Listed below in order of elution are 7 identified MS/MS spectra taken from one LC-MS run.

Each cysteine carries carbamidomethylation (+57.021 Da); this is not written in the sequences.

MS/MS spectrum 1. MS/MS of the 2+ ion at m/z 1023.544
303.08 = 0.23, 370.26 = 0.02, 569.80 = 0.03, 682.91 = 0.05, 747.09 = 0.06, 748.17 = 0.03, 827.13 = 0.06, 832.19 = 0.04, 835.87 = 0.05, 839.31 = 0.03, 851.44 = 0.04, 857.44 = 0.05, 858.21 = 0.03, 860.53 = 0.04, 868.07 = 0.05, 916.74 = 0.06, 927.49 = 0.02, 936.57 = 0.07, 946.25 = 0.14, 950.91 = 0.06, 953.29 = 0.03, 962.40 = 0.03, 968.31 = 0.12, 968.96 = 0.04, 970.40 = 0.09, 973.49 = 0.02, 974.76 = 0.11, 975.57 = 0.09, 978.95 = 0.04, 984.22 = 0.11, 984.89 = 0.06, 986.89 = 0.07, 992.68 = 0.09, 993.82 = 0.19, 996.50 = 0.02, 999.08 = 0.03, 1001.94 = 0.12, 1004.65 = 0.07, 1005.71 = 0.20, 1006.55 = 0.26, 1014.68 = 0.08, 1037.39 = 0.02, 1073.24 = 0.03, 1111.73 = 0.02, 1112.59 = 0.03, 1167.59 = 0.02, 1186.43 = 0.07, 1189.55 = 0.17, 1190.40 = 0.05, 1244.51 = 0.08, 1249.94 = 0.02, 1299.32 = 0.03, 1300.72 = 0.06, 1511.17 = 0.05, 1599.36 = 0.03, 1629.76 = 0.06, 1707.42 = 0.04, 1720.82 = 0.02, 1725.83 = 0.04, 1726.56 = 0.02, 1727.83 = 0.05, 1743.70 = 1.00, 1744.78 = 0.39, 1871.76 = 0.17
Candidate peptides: {"RGLKYELISETGGSHDKR": "probable"}
Interpreted peaks:
303.08 = 0.23 (y2), 370.26 = 0.02 (unknown), 569.80 = 0.03 (unknown), 682.91 = 0.05 (unknown), 747.09 = 0.06 (unknown), 748.17 = 0.03 (unknown), 827.13 = 0.06 (unknown), 832.19 = 0.04 (unknown), 835.87 = 0.05 (unknown), 839.31 = 0.03 (y8-H2O), 851.44 = 0.04 (unknown), 857.44 = 0.05 (y8), 858.21 = 0.03 (unknown), 860.53 = 0.04 (unknown), 868.07 = 0.05 (unknown), 916.74 = 0.06 (unknown), 927.49 = 0.02 (unknown), 936.57 = 0.07 (unknown), 946.25 = 0.14 (unknown), 950.91 = 0.06 (unknown), 953.29 = 0.03 (unknown), 962.40 = 0.03 (unknown), 968.31 = 0.12 (y9-H2O), 968.96 = 0.04 (unknown), 970.40 = 0.09 (unknown), 973.49 = 0.02 (b8), 974.76 = 0.11 (unknown), 975.57 = 0.09 (unknown), 978.95 = 0.04 (unknown), 984.22 = 0.11 (unknown), 984.89 = 0.06 (unknown), 986.89 = 0.07 (unknown), 992.68 = 0.09 (unknown), 993.82 = 0.19 (unknown), 996.50 = 0.02 (unknown), 999.08 = 0.03 (unknown), 1001.94 = 0.12 (unknown), 1004.65 = 0.07 (unknown), 1005.71 = 0.20 (unknown), 1006.55 = 0.26 (unknown), 1014.68 = 0.08 (unknown), 1037.39 = 0.02 (unknown), 1073.24 = 0.03 (y10), 1111.73 = 0.02 (unknown), 1112.59 = 0.03 (unknown), 1167.59 = 0.02 (unknown), 1186.43 = 0.07 (y11), 1189.55 = 0.17 (b10), 1190.40 = 0.05 (b10 M+1), 1244.51 = 0.08 (unknown), 1249.94 = 0.02 (unknown), 1299.32 = 0.03 (unknown), 1300.72 = 0.06 (unknown), 1511.17 = 0.05 (unknown), 1599.36 = 0.03 (unknown), 1629.76 = 0.06 (unknown), 1707.42 = 0.04 (unknown), 1720.82 = 0.02 (unknown), 1725.83 = 0.04 (b16-H2O), 1726.56 = 0.02 (unknown), 1727.83 = 0.05 (unknown), 1743.70 = 1.00 (b16), 1744.78 = 0.39 (b16 M+1), 1871.76 = 0.17 (b17)

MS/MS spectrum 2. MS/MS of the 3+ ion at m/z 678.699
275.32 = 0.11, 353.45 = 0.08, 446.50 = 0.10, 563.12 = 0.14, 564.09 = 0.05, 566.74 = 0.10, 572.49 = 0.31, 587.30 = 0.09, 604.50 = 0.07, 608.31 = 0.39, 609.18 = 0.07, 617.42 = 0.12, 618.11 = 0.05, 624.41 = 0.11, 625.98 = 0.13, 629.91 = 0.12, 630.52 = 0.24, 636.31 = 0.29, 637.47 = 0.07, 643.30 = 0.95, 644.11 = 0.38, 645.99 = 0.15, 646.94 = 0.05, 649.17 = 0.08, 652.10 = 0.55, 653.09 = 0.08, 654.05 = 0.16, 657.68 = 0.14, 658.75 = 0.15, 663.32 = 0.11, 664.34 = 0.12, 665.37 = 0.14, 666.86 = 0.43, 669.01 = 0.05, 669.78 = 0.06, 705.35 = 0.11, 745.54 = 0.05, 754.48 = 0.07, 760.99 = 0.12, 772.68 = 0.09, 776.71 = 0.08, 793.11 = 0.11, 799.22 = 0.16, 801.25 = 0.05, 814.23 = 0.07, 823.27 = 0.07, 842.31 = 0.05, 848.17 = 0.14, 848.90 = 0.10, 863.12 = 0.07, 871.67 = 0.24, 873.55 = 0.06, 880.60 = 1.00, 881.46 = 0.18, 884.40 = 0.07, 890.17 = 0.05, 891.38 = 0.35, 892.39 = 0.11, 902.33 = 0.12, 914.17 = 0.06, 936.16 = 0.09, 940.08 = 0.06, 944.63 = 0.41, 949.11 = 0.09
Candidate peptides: {"HAKRPDADLKTYFTDKK": "confident"}
Interpreted peaks:
275.32 = 0.11 (y2), 353.45 = 0.08 (b6^2+), 446.50 = 0.10 (b8^2+), 563.12 = 0.14 (unknown), 564.09 = 0.05 (unknown), 566.74 = 0.10 (b10^2+ or y14^3+), 572.49 = 0.31 (y9^2+), 587.30 = 0.09 (unknown), 604.50 = 0.07 (unknown), 608.31 = 0.39 (b11-H2O^2+), 609.18 = 0.07 (unknown), 617.42 = 0.12 (b11^2+), 618.11 = 0.05 (unknown), 624.41 = 0.11 (unknown), 625.98 = 0.13 (unknown), 629.91 = 0.12 (y10^2+), 630.52 = 0.24 (unknown), 636.31 = 0.29 (unknown), 637.47 = 0.07 (unknown), 643.30 = 0.95 (unknown), 644.11 = 0.38 (unknown), 645.99 = 0.15 (unknown), 646.94 = 0.05 (unknown), 649.17 = 0.08 (unknown), 652.10 = 0.55 (unknown), 653.09 = 0.08 (unknown), 654.05 = 0.16 (unknown), 657.68 = 0.14 (unknown), 658.75 = 0.15 (unknown), 663.32 = 0.11 (unknown), 664.34 = 0.12 (unknown), 665.37 = 0.14 (y11^2+), 666.86 = 0.43 (unknown), 669.01 = 0.05 (unknown), 669.78 = 0.06 (unknown), 705.35 = 0.11 (b6), 745.54 = 0.05 (unknown), 754.48 = 0.07 (unknown), 760.99 = 0.12 (unknown), 772.68 = 0.09 (b13^2+), 776.71 = 0.08 (unknown), 793.11 = 0.11 (unknown), 799.22 = 0.16 (unknown), 801.25 = 0.05 (y6), 814.23 = 0.07 (unknown), 823.27 = 0.07 (b14^2+), 842.31 = 0.05 (unknown), 848.17 = 0.14 (unknown), 848.90 = 0.10 (unknown), 863.12 = 0.07 (unknown), 871.67 = 0.24 (b15-H2O^2+), 873.55 = 0.06 (unknown), 880.60 = 1.00 (b15^2+), 881.46 = 0.18 (unknown), 884.40 = 0.07 (y7-H2O), 890.17 = 0.05 (unknown), 891.38 = 0.35 (b8), 892.39 = 0.11 (b8 M+1), 902.33 = 0.12 (y7), 914.17 = 0.06 (unknown), 936.16 = 0.09 (unknown), 940.08 = 0.06 (y16-H2O^2+), 944.63 = 0.41 (b16^2+), 949.11 = 0.09 (y16^2+)

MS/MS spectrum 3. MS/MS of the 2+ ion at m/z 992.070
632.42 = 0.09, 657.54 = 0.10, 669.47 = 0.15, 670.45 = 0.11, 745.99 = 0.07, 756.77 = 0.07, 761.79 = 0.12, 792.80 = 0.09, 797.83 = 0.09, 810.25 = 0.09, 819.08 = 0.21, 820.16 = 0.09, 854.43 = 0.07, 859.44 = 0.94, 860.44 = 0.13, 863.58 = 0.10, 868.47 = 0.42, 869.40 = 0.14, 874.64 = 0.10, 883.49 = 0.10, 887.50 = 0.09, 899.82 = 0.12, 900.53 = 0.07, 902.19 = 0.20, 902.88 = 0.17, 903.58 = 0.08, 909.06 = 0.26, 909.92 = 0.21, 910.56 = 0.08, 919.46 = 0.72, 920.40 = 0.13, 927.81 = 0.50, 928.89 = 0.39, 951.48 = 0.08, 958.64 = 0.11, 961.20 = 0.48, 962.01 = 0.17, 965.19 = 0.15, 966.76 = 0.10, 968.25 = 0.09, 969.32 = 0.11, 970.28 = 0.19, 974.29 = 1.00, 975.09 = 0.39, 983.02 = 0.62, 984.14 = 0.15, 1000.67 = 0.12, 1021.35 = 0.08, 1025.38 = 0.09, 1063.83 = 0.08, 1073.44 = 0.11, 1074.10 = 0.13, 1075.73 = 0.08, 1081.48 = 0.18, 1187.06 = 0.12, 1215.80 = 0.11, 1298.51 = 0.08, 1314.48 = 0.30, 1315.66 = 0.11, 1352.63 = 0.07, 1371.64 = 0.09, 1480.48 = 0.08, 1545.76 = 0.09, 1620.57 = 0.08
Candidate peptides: {"ALRYPMAVGLNKGHKVTK": "probable"}
Interpreted peaks:
632.42 = 0.09 (unknown), 657.54 = 0.10 (unknown), 669.47 = 0.15 (y6), 670.45 = 0.11 (unknown), 745.99 = 0.07 (b14-H2O^2+), 756.77 = 0.07 (unknown), 761.79 = 0.12 (unknown), 792.80 = 0.09 (unknown), 797.83 = 0.09 (unknown), 810.25 = 0.09 (unknown), 819.08 = 0.21 (unknown), 820.16 = 0.09 (unknown), 854.43 = 0.07 (unknown), 859.44 = 0.94 (unknown), 860.44 = 0.13 (unknown), 863.58 = 0.10 (unknown), 868.47 = 0.42 (b16^2+), 869.40 = 0.14 (unknown), 874.64 = 0.10 (unknown), 883.49 = 0.10 (unknown), 887.50 = 0.09 (unknown), 899.82 = 0.12 (y16^2+), 900.53 = 0.07 (unknown), 902.19 = 0.20 (b8), 902.88 = 0.17 (unknown), 903.58 = 0.08 (unknown), 909.06 = 0.26 (unknown), 909.92 = 0.21 (unknown), 910.56 = 0.08 (unknown), 919.46 = 0.72 (unknown), 920.40 = 0.13 (unknown), 927.81 = 0.50 (unknown), 928.89 = 0.39 (unknown), 951.48 = 0.08 (unknown), 958.64 = 0.11 (unknown), 961.20 = 0.48 (unknown), 962.01 = 0.17 (unknown), 965.19 = 0.15 (unknown), 966.76 = 0.10 (unknown), 968.25 = 0.09 (unknown), 969.32 = 0.11 (unknown), 970.28 = 0.19 (unknown), 974.29 = 1.00 (unknown), 975.09 = 0.39 (unknown), 983.02 = 0.62 (parent-H2O^2+), 984.14 = 0.15 (unknown), 1000.67 = 0.12 (unknown), 1021.35 = 0.08 (unknown), 1025.38 = 0.09 (unknown), 1063.83 = 0.08 (unknown), 1073.44 = 0.11 (unknown), 1074.10 = 0.13 (unknown), 1075.73 = 0.08 (unknown), 1081.48 = 0.18 (y10), 1187.06 = 0.12 (unknown), 1215.80 = 0.11 (unknown), 1298.51 = 0.08 (unknown), 1314.48 = 0.30 (b12), 1315.66 = 0.11 (b12 M+1), 1352.63 = 0.07 (unknown), 1371.64 = 0.09 (b13), 1480.48 = 0.08 (unknown), 1545.76 = 0.09 (unknown), 1620.57 = 0.08 (unknown)

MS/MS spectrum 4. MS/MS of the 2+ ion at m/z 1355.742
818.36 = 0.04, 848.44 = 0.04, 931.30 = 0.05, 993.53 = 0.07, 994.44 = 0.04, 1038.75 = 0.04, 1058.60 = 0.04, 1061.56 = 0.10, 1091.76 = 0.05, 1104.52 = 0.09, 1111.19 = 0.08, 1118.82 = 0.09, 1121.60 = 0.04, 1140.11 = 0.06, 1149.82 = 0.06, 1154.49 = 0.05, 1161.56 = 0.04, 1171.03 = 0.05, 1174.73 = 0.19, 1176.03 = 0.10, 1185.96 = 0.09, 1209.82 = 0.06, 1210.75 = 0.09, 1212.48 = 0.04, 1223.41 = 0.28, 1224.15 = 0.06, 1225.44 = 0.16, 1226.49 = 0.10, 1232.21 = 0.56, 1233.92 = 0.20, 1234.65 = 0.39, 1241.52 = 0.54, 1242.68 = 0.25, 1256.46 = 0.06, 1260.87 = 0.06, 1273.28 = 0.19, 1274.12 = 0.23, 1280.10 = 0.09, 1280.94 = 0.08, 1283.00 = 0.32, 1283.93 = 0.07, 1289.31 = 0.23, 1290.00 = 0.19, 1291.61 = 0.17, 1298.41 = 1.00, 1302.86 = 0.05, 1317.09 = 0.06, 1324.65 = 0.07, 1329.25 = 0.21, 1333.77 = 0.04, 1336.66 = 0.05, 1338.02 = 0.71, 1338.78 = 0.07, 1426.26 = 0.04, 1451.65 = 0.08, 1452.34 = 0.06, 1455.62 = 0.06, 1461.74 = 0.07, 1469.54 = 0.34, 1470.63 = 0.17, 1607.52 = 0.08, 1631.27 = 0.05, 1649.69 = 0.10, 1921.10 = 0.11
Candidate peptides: {"DKPHVNVGTIGHVDHGKTTLTAAITK": "confident"}
Interpreted peaks:
818.36 = 0.04 (y8), 848.44 = 0.04 (unknown), 931.30 = 0.05 (b9-NH3), 993.53 = 0.07 (unknown), 994.44 = 0.04 (unknown), 1038.75 = 0.04 (unknown), 1058.60 = 0.04 (unknown), 1061.56 = 0.10 (b10), 1091.76 = 0.05 (unknown), 1104.52 = 0.09 (y11), 1111.19 = 0.08 (unknown), 1118.82 = 0.09 (unknown), 1121.60 = 0.04 (unknown), 1140.11 = 0.06 (unknown), 1149.82 = 0.06 (unknown), 1154.49 = 0.05 (unknown), 1161.56 = 0.04 (unknown), 1171.03 = 0.05 (unknown), 1174.73 = 0.19 (unknown), 1176.03 = 0.10 (unknown), 1185.96 = 0.09 (y23^2+), 1209.82 = 0.06 (unknown), 1210.75 = 0.09 (unknown), 1212.48 = 0.04 (unknown), 1223.41 = 0.28 (unknown), 1224.15 = 0.06 (unknown), 1225.44 = 0.16 (unknown), 1226.49 = 0.10 (unknown), 1232.21 = 0.56 (b24^2+), 1233.92 = 0.20 (unknown), 1234.65 = 0.39 (y24^2+), 1241.52 = 0.54 (y12), 1242.68 = 0.25 (y12 M+1), 1256.46 = 0.06 (unknown), 1260.87 = 0.06 (unknown), 1273.28 = 0.19 (unknown), 1274.12 = 0.23 (unknown), 1280.10 = 0.09 (unknown), 1280.94 = 0.08 (unknown), 1283.00 = 0.32 (b25^2+), 1283.93 = 0.07 (unknown), 1289.31 = 0.23 (unknown), 1290.00 = 0.19 (unknown), 1291.61 = 0.17 (unknown), 1298.41 = 1.00 (y25^2+), 1302.86 = 0.05 (unknown), 1317.09 = 0.06 (unknown), 1324.65 = 0.07 (unknown), 1329.25 = 0.21 (unknown), 1333.77 = 0.04 (unknown), 1336.66 = 0.05 (b13-H2O), 1338.02 = 0.71 (unknown), 1338.78 = 0.07 (unknown), 1426.26 = 0.04 (unknown), 1451.65 = 0.08 (b14-H2O), 1452.34 = 0.06 (unknown), 1455.62 = 0.06 (y14), 1461.74 = 0.07 (unknown), 1469.54 = 0.34 (b14), 1470.63 = 0.17 (b14 M+1), 1607.52 = 0.08 (unknown), 1631.27 = 0.05 (unknown), 1649.69 = 0.10 (y16), 1921.10 = 0.11 (unknown)

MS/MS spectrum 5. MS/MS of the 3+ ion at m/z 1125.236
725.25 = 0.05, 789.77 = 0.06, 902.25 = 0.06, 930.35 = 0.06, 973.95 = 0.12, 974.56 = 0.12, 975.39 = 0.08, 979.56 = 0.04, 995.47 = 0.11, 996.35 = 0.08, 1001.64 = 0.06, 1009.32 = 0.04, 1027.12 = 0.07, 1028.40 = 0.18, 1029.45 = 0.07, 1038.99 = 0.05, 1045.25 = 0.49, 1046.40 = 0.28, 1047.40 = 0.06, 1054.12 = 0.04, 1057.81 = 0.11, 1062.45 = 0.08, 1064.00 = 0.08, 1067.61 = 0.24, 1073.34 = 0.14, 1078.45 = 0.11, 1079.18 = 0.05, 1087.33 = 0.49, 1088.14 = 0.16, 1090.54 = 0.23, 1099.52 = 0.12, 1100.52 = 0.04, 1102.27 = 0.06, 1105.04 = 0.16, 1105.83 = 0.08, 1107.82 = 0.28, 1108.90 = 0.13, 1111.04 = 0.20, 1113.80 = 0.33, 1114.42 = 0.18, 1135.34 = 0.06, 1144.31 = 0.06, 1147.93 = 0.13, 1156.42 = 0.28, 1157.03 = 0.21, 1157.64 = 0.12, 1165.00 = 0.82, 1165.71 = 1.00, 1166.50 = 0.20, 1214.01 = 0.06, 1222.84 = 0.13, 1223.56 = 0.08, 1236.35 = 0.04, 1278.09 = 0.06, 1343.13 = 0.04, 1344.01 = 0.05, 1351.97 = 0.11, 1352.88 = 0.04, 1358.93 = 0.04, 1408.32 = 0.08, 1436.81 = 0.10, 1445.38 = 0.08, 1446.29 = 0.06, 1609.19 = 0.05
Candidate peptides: {"NAGEIGEMKDGVPEGAQLQGPVHRNPTYRPR": "probable"}
Interpreted peaks:
725.25 = 0.05 (unknown), 789.77 = 0.06 (unknown), 902.25 = 0.06 (unknown), 930.35 = 0.06 (b9), 973.95 = 0.12 (y17^2+), 974.56 = 0.12 (unknown), 975.39 = 0.08 (unknown), 979.56 = 0.04 (unknown), 995.47 = 0.11 (unknown), 996.35 = 0.08 (unknown), 1001.64 = 0.06 (unknown), 1009.32 = 0.04 (unknown), 1027.12 = 0.07 (unknown), 1028.40 = 0.18 (b10-NH3), 1029.45 = 0.07 (b10-NH3 M+1), 1038.99 = 0.05 (unknown), 1045.25 = 0.49 (b10), 1046.40 = 0.28 (b10 M+1), 1047.40 = 0.06 (unknown), 1054.12 = 0.04 (unknown), 1057.81 = 0.11 (unknown), 1062.45 = 0.08 (unknown), 1064.00 = 0.08 (unknown), 1067.61 = 0.24 (unknown), 1073.34 = 0.14 (unknown), 1078.45 = 0.11 (unknown), 1079.18 = 0.05 (unknown), 1087.33 = 0.49 (y19^2+ or y30^3+), 1088.14 = 0.16 (unknown), 1090.54 = 0.23 (unknown), 1099.52 = 0.12 (unknown), 1100.52 = 0.04 (unknown), 1102.27 = 0.06 (unknown), 1105.04 = 0.16 (unknown), 1105.83 = 0.08 (unknown), 1107.82 = 0.28 (unknown), 1108.90 = 0.13 (unknown), 1111.04 = 0.20 (unknown), 1113.80 = 0.33 (unknown), 1114.42 = 0.18 (unknown), 1135.34 = 0.06 (unknown), 1144.31 = 0.06 (unknown), 1147.93 = 0.13 (unknown), 1156.42 = 0.28 (unknown), 1157.03 = 0.21 (unknown), 1157.64 = 0.12 (unknown), 1165.00 = 0.82 (y21^2+), 1165.71 = 1.00 (unknown), 1166.50 = 0.20 (unknown), 1214.01 = 0.06 (unknown), 1222.84 = 0.13 (y22^2+), 1223.56 = 0.08 (unknown), 1236.35 = 0.04 (b24^2+), 1278.09 = 0.06 (unknown), 1343.13 = 0.04 (unknown), 1344.01 = 0.05 (unknown), 1351.97 = 0.11 (unknown), 1352.88 = 0.04 (unknown), 1358.93 = 0.04 (unknown), 1408.32 = 0.08 (unknown), 1436.81 = 0.10 (unknown), 1445.38 = 0.08 (y26^2+), 1446.29 = 0.06 (unknown), 1609.19 = 0.05 (unknown)

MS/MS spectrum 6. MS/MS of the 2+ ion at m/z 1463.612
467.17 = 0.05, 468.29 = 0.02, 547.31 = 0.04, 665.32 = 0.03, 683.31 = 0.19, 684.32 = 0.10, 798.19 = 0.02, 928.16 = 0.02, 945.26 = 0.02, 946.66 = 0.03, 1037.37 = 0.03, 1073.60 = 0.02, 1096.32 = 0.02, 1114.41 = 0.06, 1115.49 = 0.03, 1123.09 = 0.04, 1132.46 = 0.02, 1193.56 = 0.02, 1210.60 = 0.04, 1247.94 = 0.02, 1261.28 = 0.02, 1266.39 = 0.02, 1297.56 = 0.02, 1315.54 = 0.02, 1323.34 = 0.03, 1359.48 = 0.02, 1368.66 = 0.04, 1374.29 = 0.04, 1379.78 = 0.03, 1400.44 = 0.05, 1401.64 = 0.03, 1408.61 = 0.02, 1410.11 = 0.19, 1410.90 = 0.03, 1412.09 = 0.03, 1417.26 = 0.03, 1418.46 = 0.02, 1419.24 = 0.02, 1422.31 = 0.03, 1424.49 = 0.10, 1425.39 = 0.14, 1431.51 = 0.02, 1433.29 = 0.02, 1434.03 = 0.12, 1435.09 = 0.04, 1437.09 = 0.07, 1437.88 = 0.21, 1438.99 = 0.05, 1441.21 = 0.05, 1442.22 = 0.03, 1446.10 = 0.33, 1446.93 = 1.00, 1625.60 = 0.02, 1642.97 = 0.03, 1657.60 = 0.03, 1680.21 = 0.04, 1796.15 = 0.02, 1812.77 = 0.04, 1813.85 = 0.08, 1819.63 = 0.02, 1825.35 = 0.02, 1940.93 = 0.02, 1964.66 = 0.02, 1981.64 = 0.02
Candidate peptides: {"CRDDSFFGETSHNYHKFDSEYER": "probable"}
Interpreted peaks:
467.17 = 0.05 (y3), 468.29 = 0.02 (y3 M+1), 547.31 = 0.04 (b4), 665.32 = 0.03 (y5-H2O), 683.31 = 0.19 (y5), 684.32 = 0.10 (y5 M+1), 798.19 = 0.02 (unknown), 928.16 = 0.02 (unknown), 945.26 = 0.02 (unknown), 946.66 = 0.03 (unknown), 1037.37 = 0.03 (unknown), 1073.60 = 0.02 (unknown), 1096.32 = 0.02 (b9-H2O), 1114.41 = 0.06 (b9), 1115.49 = 0.03 (b9 M+1), 1123.09 = 0.04 (unknown), 1132.46 = 0.02 (unknown), 1193.56 = 0.02 (y9-NH3), 1210.60 = 0.04 (y9), 1247.94 = 0.02 (y20^2+), 1261.28 = 0.02 (unknown), 1266.39 = 0.02 (unknown), 1297.56 = 0.02 (unknown), 1315.54 = 0.02 (unknown), 1323.34 = 0.03 (unknown), 1359.48 = 0.02 (unknown), 1368.66 = 0.04 (unknown), 1374.29 = 0.04 (unknown), 1379.78 = 0.03 (unknown), 1400.44 = 0.05 (unknown), 1401.64 = 0.03 (unknown), 1408.61 = 0.02 (unknown), 1410.11 = 0.19 (unknown), 1410.90 = 0.03 (unknown), 1412.09 = 0.03 (unknown), 1417.26 = 0.03 (unknown), 1418.46 = 0.02 (unknown), 1419.24 = 0.02 (unknown), 1422.31 = 0.03 (unknown), 1424.49 = 0.10 (unknown), 1425.39 = 0.14 (unknown), 1431.51 = 0.02 (unknown), 1433.29 = 0.02 (unknown), 1434.03 = 0.12 (unknown), 1435.09 = 0.04 (unknown), 1437.09 = 0.07 (unknown), 1437.88 = 0.21 (unknown), 1438.99 = 0.05 (unknown), 1441.21 = 0.05 (unknown), 1442.22 = 0.03 (unknown), 1446.10 = 0.33 (unknown), 1446.93 = 1.00 (unknown), 1625.60 = 0.02 (unknown), 1642.97 = 0.03 (unknown), 1657.60 = 0.03 (unknown), 1680.21 = 0.04 (unknown), 1796.15 = 0.02 (unknown), 1812.77 = 0.04 (y14), 1813.85 = 0.08 (unknown), 1819.63 = 0.02 (unknown), 1825.35 = 0.02 (unknown), 1940.93 = 0.02 (unknown), 1964.66 = 0.02 (unknown), 1981.64 = 0.02 (unknown)

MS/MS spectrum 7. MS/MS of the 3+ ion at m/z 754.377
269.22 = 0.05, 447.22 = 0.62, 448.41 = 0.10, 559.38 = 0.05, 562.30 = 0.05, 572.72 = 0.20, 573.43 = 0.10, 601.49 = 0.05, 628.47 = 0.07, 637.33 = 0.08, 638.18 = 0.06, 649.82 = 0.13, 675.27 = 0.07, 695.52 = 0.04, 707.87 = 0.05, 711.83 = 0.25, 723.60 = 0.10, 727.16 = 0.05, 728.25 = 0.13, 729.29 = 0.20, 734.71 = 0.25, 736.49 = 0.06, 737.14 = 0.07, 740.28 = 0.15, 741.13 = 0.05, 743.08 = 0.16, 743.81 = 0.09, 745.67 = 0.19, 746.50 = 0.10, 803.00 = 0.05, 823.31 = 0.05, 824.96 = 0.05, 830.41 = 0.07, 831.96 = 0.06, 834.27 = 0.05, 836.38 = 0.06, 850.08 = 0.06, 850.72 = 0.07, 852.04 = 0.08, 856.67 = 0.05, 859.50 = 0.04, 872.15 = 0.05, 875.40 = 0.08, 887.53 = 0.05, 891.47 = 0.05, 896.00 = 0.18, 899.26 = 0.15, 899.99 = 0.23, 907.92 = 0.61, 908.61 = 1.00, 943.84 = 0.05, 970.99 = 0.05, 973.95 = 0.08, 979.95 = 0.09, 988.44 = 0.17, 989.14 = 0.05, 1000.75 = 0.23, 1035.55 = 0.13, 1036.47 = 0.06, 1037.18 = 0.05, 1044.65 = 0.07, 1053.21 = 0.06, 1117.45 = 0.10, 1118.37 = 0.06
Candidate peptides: {"KWREEQMERLEALDANSR": "confident"}
Interpreted peaks:
269.22 = 0.05 (unknown), 447.22 = 0.62 (y4), 448.41 = 0.10 (y4 M+1), 559.38 = 0.05 (unknown), 562.30 = 0.05 (y5), 572.72 = 0.20 (y10^2+), 573.43 = 0.10 (unknown), 601.49 = 0.05 (unknown), 628.47 = 0.07 (unknown), 637.33 = 0.08 (y11^2+ or b9^2+), 638.18 = 0.06 (unknown), 649.82 = 0.13 (y16^3+), 675.27 = 0.07 (y6), 695.52 = 0.04 (unknown), 707.87 = 0.05 (unknown), 711.83 = 0.25 (y17^3+), 723.60 = 0.10 (unknown), 727.16 = 0.05 (unknown), 728.25 = 0.13 (y7-H2O), 729.29 = 0.20 (b5), 734.71 = 0.25 (unknown), 736.49 = 0.06 (unknown), 737.14 = 0.07 (unknown), 740.28 = 0.15 (unknown), 741.13 = 0.05 (unknown), 743.08 = 0.16 (unknown), 743.81 = 0.09 (unknown), 745.67 = 0.19 (unknown), 746.50 = 0.10 (unknown), 803.00 = 0.05 (unknown), 823.31 = 0.05 (unknown), 824.96 = 0.05 (unknown), 830.41 = 0.07 (unknown), 831.96 = 0.06 (unknown), 834.27 = 0.05 (unknown), 836.38 = 0.06 (unknown), 850.08 = 0.06 (unknown), 850.72 = 0.07 (unknown), 852.04 = 0.08 (unknown), 856.67 = 0.05 (unknown), 859.50 = 0.04 (unknown), 872.15 = 0.05 (unknown), 875.40 = 0.08 (y8), 887.53 = 0.05 (unknown), 891.47 = 0.05 (unknown), 896.00 = 0.18 (y15^2+), 899.26 = 0.15 (unknown), 899.99 = 0.23 (unknown), 907.92 = 0.61 (b14^2+), 908.61 = 1.00 (unknown), 943.84 = 0.05 (unknown), 970.99 = 0.05 (unknown), 973.95 = 0.08 (y16^2+), 979.95 = 0.09 (unknown), 988.44 = 0.17 (b7 or y9), 989.14 = 0.05 (unknown), 1000.75 = 0.23 (b16^2+), 1035.55 = 0.13 (unknown), 1036.47 = 0.06 (unknown), 1037.18 = 0.05 (unknown), 1044.65 = 0.07 (unknown), 1053.21 = 0.06 (unknown), 1117.45 = 0.10 (b8), 1118.37 = 0.06 (b8 M+1)

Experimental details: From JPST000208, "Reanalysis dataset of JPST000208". Source organism: Homo sapiens. Sample conditions: material: cultured cells; health: colorectal cancer; mixed cell lines: SW480 (non-metastatic) and SW620 (metastatic). The proteins underwent trypsin digestion. Spectra were acquired on LTQ Orbitrap Velos. Expect fragment mass errors of up to 0.5 m/z.